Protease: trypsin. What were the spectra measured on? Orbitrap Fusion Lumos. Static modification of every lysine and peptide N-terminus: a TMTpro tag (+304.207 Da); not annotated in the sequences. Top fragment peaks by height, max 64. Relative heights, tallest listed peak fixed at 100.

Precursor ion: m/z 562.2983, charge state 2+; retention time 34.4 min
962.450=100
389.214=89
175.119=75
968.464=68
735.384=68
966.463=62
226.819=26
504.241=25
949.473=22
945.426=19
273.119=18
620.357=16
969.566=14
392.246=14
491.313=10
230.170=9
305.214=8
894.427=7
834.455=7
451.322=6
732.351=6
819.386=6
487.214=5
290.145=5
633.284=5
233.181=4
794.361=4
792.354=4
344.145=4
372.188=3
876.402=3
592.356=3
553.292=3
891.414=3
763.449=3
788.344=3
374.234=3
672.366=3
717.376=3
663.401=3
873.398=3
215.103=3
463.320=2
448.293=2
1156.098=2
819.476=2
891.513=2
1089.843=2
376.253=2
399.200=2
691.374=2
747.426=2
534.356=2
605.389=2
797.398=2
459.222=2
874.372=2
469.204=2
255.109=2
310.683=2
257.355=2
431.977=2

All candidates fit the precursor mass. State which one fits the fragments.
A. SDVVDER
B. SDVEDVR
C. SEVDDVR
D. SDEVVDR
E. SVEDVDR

E (SVEDVDR). Matches among the b and y ions: 4 for A, 6 for B, 8 for C, 8 for D and 12 for E.

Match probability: 99%
Identified fragments: y1 at 175.119, internal DV at 215.103, y2-NH3 at 273.119, y2 at 290.145, cleaved tag at 305.214, internal VED at 344.145, y3-NH3 at 372.188, y3 at 389.214, b1 at 392.246, a2 at 463.320, y4-NH3 at 487.214, b2 at 491.313, y4 at 504.241, precursor-H2O 2+ at 553.292, a3 at 592.356, b3 at 620.357, y5 at 633.284, b4-H2O at 717.376, y6 at 732.351, b4 at 735.384, b5 at 834.455, b6 at 949.473